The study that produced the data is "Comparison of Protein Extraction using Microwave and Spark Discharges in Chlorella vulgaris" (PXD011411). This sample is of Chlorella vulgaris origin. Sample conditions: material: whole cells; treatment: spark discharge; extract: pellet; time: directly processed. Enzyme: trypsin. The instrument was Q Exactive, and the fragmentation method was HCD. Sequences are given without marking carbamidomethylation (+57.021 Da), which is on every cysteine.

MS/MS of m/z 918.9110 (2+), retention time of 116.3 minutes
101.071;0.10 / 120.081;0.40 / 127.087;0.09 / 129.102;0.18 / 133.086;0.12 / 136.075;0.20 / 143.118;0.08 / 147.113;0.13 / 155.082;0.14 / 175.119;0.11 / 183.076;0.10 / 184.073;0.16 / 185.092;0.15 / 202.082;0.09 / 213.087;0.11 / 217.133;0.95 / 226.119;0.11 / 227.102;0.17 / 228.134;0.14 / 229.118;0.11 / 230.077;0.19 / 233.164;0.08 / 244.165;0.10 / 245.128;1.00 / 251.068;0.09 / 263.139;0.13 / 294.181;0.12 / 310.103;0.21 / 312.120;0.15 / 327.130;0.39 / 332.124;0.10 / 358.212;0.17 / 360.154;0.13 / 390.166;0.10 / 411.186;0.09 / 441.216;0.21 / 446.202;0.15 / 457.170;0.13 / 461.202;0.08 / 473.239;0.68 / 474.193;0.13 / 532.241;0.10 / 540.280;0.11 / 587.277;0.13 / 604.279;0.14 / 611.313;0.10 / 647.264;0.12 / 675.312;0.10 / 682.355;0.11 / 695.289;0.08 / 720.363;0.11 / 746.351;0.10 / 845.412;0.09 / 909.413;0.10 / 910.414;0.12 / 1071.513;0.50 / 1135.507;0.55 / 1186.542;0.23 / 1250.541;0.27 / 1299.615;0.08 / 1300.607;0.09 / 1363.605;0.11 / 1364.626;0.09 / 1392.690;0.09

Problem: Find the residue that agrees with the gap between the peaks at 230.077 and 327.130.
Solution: Taking the difference yields 97.053, in agreement with proline (P), residue mass 97.053.

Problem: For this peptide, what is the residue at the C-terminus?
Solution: K, lysine.

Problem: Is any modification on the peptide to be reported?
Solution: Yes. What should be reported: oxidation on M13.

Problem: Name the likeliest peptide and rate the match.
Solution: NDPFIDPEYAAYM[Oxidation]FK (0.99)

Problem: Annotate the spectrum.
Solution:
120.081  imm(F)
129.102  y1-H2O
136.075  imm(Y)
147.113  y1
202.082  a2
230.077  b2
294.181  y2
310.103  b3-NH3
327.130  b3
358.212  int. PFI
360.154  int. DPF
390.166  int. PEY
441.216  y3
446.202  a4
457.170  b4-NH3
461.202  int. PEYA
473.239  int. DPFI
474.193  b4
532.241  int. PEYAA
540.280  y4-CH4SO
587.277  b5
604.279  y4
611.313  y5-CH4SO
675.312  y5
682.355  y6-CH4SO
746.351  y6
845.412  y7-CH4SO
909.413  y7
1071.513  y9-CH4SO
1135.507  y9
1186.542  y10-CH4SO
1250.541  y10
1299.615  y11-CH4SO
1300.607  y11-CH4SO iso1
1363.605  y11

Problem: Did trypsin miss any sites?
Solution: The peptide contains none.